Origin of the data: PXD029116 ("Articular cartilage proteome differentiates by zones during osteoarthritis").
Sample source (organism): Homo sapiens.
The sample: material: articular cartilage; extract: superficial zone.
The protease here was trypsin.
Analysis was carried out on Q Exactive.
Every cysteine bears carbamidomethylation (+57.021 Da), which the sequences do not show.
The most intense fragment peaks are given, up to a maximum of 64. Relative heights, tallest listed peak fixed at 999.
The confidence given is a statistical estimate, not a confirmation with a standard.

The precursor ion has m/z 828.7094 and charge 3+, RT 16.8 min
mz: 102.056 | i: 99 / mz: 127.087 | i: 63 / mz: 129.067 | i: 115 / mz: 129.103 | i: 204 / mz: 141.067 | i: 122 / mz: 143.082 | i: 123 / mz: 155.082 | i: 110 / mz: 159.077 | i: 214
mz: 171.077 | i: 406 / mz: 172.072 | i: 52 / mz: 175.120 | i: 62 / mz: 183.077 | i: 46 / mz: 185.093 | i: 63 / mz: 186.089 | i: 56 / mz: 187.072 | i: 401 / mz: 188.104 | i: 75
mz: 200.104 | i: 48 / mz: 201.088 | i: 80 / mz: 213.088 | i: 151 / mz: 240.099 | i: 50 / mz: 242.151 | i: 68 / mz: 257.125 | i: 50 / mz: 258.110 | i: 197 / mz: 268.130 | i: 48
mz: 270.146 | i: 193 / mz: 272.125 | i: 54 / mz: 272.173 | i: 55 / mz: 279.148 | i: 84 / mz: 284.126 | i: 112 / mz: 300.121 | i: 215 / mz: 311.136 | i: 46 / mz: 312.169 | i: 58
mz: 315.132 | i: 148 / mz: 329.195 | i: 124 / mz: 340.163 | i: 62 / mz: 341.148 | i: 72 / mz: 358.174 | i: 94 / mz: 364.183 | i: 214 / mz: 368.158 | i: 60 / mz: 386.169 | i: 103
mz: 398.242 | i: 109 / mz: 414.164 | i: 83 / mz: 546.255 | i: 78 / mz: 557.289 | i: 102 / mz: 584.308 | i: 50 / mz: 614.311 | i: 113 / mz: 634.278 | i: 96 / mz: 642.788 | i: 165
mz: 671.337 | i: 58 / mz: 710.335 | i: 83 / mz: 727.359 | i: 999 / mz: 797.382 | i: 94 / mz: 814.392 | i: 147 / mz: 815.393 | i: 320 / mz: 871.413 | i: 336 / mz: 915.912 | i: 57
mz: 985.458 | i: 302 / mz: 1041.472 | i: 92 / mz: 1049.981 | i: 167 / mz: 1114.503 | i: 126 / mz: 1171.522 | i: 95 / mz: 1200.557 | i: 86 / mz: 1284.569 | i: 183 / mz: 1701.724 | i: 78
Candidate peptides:
  GEAGAP(+15.99)GVKGESGSP(+15.99)GENGSP(+15.99)GPMGPR | medium
Precursor neutral mass: 2483.106 Da
Marked peaks:
m/z 102.056: imm E
m/z 127.087: int. GP-CO
m/z 129.067: int. AG
m/z 143.082: int. P(+15.99)G-CO
m/z 155.082: int. GP
m/z 159.077: a(2)
m/z 171.077: int. P(+15.99)G
m/z 172.072: int. NG
m/z 175.120: y(1)
m/z 183.077: int. EA-H2O
m/z 185.093: int. AP(+15.99)
m/z 187.072: b(2)
m/z 200.104: int. AGA
m/z 201.088: int. EA
m/z 240.099: b(3)-H2O
m/z 258.110: b(3)
m/z 268.130: int. P(+15.99)GP
m/z 270.146: int. P(+15.99)GV
m/z 272.173: y(2)
m/z 279.148: y(5)++
m/z 300.121: int. P(+15.99)GE
m/z 312.169: y(3)-NH3
m/z 315.132: b(4)
m/z 329.195: y(3)
m/z 358.174: a(5)
m/z 364.183: y(7)++
m/z 368.158: b(5)-H2O
m/z 386.169: b(5)
m/z 398.242: int. P(+15.99)GVK
m/z 414.164: int. P(+15.99)GEN
m/z 557.289: y(5)
m/z 584.308: int. P(+15.99)GVKGE
m/z 614.311: y(6)
m/z 634.278: y(13)-NH3++
m/z 642.788: y(13)++
m/z 710.335: y(7)-NH3
m/z 727.359: y(7)
m/z 814.392: y(8)
m/z 871.413: y(9)
m/z 985.458: y(10)
m/z 1041.472: y(22)-NH3++
m/z 1049.981: y(22)++
m/z 1114.503: y(11)
m/z 1171.522: y(12)
m/z 1200.557: b(14)
m/z 1284.569: y(13)
m/z 1701.724: y(18)